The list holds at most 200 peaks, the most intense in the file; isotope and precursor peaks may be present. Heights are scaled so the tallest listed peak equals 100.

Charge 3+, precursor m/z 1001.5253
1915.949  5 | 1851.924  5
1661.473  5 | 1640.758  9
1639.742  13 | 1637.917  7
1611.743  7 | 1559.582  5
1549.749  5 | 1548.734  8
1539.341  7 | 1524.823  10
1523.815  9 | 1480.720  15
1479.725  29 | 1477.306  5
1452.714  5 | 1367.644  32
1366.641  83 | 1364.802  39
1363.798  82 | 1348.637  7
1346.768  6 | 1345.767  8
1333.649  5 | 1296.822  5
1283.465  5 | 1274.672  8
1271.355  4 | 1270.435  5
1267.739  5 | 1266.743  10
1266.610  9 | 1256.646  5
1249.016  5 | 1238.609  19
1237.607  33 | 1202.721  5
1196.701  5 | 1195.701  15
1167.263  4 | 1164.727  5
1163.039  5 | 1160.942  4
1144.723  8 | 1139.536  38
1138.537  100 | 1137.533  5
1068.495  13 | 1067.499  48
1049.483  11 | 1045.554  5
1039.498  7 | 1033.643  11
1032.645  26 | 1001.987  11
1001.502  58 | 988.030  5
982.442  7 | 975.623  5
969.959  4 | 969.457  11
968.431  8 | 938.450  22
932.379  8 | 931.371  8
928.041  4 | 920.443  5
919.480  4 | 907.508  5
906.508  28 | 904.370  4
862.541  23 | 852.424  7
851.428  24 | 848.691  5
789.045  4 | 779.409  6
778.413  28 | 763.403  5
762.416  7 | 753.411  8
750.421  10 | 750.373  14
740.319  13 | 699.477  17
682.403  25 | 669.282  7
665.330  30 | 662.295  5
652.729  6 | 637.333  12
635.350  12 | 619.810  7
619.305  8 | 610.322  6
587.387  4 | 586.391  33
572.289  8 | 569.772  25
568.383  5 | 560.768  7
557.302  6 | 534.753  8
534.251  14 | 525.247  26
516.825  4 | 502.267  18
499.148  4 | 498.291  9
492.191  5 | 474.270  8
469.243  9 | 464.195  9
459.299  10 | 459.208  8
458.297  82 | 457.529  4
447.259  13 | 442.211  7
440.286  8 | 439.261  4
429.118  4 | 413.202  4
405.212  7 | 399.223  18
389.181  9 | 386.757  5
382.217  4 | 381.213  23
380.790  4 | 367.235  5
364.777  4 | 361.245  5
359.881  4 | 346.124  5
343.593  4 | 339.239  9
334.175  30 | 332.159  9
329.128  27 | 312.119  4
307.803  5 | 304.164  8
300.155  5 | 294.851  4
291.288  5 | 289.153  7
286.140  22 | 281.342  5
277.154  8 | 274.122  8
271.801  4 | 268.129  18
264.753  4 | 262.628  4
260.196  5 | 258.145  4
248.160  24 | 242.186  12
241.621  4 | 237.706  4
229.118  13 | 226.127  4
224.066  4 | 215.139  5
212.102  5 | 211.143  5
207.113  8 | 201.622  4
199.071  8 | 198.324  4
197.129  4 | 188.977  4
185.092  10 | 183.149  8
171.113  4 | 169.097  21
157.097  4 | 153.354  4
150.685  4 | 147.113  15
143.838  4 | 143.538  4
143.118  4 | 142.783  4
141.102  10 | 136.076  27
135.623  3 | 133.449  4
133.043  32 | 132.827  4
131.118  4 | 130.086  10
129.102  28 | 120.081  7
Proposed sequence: [Acetyl]-AATIVHDTSEAVELC[Carbamidomethyl]PAYGLYLKPITK (prob. 0.99)
Molecular formula: C136H216N32O42S
Intensity explained: 69%
Backbone bonds with an ion: 25 of 26
Source protein: A-kinase anchor protein 17A (AKAP17A, Q02040)
Protein's organism: Homo sapiens
Assignments: 147.11 y1 +K | 248.16 y2 +T | 361.25 y3 +I | 458.30 y4 +P | 586.39 y5 +K | 699.48 y6 +L | 862.54 y7 +Y | 975.62 y8 +L | 1032.65 y9 +G | 516.83 y9++ | 1195.70 y10 +Y | 1266.74 y11 +A | 1363.80 y12 +P | 682.40 y12++ | 1523.82 y13 +C[Carbamidomethyl] | 762.42 y13++ | 185.09 b2 +[Acetyl]-AA | 286.14 b3 +T | 399.22 b4 +I | 498.29 b5 +V | 635.35 b6 +H | 750.37 b7 +D | 851.43 b8 +T | 938.45 b9 +S | 1067.50 b10 +E | 534.25 b10++ | 1138.54 b11 +A | 569.77 b11++ | 1237.61 b12 +V | 619.31 b12++ | 1366.64 b13 +E | 1479.73 b14 +L | 129.10 y1-H2O | 130.09 y1-NH3 | 440.29 y4-H2O | 568.38 y5-H2O | 753.41 y13-H2O++ | 268.13 b3-H2O | 381.21 b4-H2O | 920.44 b9-H2O | 1049.48 b10-H2O | 525.25 b10-H2O++ | 560.77 b11-H2O++ | 1348.64 b13-H2O | 157.10 a2 | 258.15 a3 | 1039.50 a10 | 141.10 int(PA-CO) | 143.12 int(AV-CO) | 169.10 int(PA) | 171.11 int(AV) | 183.15 int(PI-CO) | 197.13 int(TI-H2O) | 211.14 int(PI) | 215.14 int(TI) | 229.12 int(VE) | 242.19 int(LK) | 274.12 int(LC[Carbamidomethyl]) | 277.15 int(LY) | 300.16 int(EAV) | 329.13 int(C[Carbamidomethyl]PA) | 332.16 int(PAY) | 334.18 int(YGL) | 339.24 int(LKP) | 389.18 int(PAYG) | 405.21 int(AYGL) | 442.21 int(LC[Carbamidomethyl]PA) | 447.26 int(GLYL) | 492.19 int(C[Carbamidomethyl]PAY) | 502.27 int(PAYGL) | 665.33 int(PAYGLY) | 133.04 imm C(cam) | 136.08 imm Y | 382.22 b4-H2O M+1 | 459.30 y4 M+1 | 534.75 b10++ M+1 | 619.81 b12++ M+1 | 852.42 b8 M+1 | 1033.64 y9 M+1 | 1068.50 b10 M+1 | 1139.54 b11 M+1 | 1196.70 y10 M+1 | 1238.61 b12 M+1 | 1267.74 y11 M+1 | 1364.80 y12 M+1 | 1367.64 b13 M+1 | 1480.72 b14 M+1 | 1524.82 y13 M+1

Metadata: Taxon: Homo sapiens. Sample conditions: clinical group: histologically normal; time: fetal; material: testis; extract: basic reversed-phase peptide fractionation; method: basic reversed-phase fractionation, LTQ Orbitrap Elite; fraction: 22. Fragmentation: HCD.